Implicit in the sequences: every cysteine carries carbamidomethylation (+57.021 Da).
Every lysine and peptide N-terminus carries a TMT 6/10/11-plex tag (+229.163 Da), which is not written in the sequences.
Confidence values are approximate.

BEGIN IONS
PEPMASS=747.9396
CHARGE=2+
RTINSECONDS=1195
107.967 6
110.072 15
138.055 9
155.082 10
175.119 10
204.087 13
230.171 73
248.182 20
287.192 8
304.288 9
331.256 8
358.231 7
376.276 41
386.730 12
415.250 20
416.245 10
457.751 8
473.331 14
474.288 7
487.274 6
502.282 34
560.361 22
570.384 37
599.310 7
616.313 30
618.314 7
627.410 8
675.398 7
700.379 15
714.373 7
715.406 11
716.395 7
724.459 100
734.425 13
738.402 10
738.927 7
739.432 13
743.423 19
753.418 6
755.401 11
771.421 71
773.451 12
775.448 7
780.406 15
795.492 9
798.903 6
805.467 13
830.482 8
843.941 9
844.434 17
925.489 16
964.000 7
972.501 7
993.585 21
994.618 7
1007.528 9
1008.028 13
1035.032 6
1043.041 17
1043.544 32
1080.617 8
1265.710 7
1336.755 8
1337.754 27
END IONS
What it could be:
  GQSPTAPGPPK (99%)
Modified residues: only the fixed ones | Formula: C61[13C]8H113N15[15N]2O19 | Error: +2.6 ppm | Explained intensity: 52% | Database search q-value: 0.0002 | Precursor neutral mass: 1493.865 Da | Order not shown by the fragments: P4-T5
Peaks accounted for: 155.082: PG internal, 230.171: intact tag, 287.192: b(1), 376.276: y(1), 415.250: b(2), 473.331: y(2), 474.288: a(3), 502.282: b(3), 570.384: y(3), 627.410: y(4), 700.379: b(5), 724.459: y(5), 738.927: prec-H2O++, 739.432: prec-NH3++, 743.423: a(6), 753.418: b(6)-H2O, 771.421: b(6), 795.492: y(6), 925.489: b(8), 993.585: y(8), 1080.617: y(9)

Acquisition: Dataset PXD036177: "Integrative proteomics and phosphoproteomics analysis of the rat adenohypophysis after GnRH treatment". This sample is of Rattus norvegicus origin. Conditions of this sample: material: adenohypophysis; multiplexed conditions: negative control and GnRH (gonadorelin) treated. Protein digestion was performed with trypsin. Spectra from Q Exactive HF, fragmentation method HCD.